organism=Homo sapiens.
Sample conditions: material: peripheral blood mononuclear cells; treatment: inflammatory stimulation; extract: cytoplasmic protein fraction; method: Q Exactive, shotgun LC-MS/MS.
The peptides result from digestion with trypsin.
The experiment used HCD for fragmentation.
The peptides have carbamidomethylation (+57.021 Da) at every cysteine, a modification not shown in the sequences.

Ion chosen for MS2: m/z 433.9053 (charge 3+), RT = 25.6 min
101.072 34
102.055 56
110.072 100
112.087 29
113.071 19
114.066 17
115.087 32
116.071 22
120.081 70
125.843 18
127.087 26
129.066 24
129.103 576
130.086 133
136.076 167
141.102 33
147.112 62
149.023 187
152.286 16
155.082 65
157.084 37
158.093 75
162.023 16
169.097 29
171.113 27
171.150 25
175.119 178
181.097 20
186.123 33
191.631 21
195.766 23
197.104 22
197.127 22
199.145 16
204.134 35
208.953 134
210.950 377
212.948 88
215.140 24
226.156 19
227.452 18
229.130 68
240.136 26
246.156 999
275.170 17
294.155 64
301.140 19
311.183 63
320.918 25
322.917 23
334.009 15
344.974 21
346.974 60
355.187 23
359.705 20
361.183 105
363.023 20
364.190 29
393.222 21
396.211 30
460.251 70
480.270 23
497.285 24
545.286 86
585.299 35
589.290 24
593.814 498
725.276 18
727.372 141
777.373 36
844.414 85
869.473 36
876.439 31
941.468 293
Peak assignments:
102.055 immonium E
112.087 immonium R-NH3
158.093 y1-NH3+
175.119 y1+
181.097 y3++
229.130 y2-NH3+
246.156 y2+
311.183 int PGR
361.183 y3+
396.211 y11+++
460.251 y4+
497.285 int PGRVS
545.286 y10++
585.299 y11-NH3++
589.290 y5+
593.814 y11++
777.373 y7+
876.439 y8+
Shortlist:
- IPGRVSTEVDAR: firm
PTMs: none; Calculated monoisotopic mass: 1298.6943 Da; Share of listed intensity explained: 41%; Bonds covered: 9 of 11; Protein's organism: Homo sapiens; Neutral mass: 1298.694 Da